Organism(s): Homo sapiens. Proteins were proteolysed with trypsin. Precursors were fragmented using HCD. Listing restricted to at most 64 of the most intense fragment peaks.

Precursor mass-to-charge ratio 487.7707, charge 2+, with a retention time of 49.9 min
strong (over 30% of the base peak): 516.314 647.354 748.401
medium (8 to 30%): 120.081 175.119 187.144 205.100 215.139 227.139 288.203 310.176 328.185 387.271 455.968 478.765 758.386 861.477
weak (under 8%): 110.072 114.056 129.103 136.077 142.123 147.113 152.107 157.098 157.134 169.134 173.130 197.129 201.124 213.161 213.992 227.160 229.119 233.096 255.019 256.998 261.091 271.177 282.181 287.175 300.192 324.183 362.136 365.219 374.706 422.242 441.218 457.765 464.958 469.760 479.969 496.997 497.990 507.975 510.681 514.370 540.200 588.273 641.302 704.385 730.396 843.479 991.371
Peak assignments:
748.401,y6
647.354,y5
516.314,y4
227.139,b2
175.119,y1
387.271,y3
310.176,b3-18
187.144,internal-LT-28
328.185,b3
288.203,y2
478.765,precursor-18(2+)
215.139,internal-LT
205.100,internal-TM-28
861.477,y7
422.242,y7-18(2+)
233.096,internal-TM
197.129,internal-LT-18
271.177,y2-17
843.479,y7-18
441.218,b4-18
362.136,internal-TME
261.091,internal-ME
374.706,y6(2+)
730.396,y6-18
588.273,b5
114.056,b1
300.192,a3
229.119,internal-EV
201.124,internal-EV-28
324.183,y5(2+)
213.161,internal-VI
Potential peptides: {"[+42.0106]-ALTMEVIR": 0.99}
Molecular formula: C42H75N11O13S | Calculated mass: 973.5267 Da | Precursor error: +0.2 ppm | Explained intensity: 80% | Backbone bonds with an ion: 7 of 7 | Protein: NF-kappa-B inhibitor alpha (NFKBIA, P25963) | Position in protein: 88-95 | Taxon: Homo sapiens | Neutral mass: 973.527 Da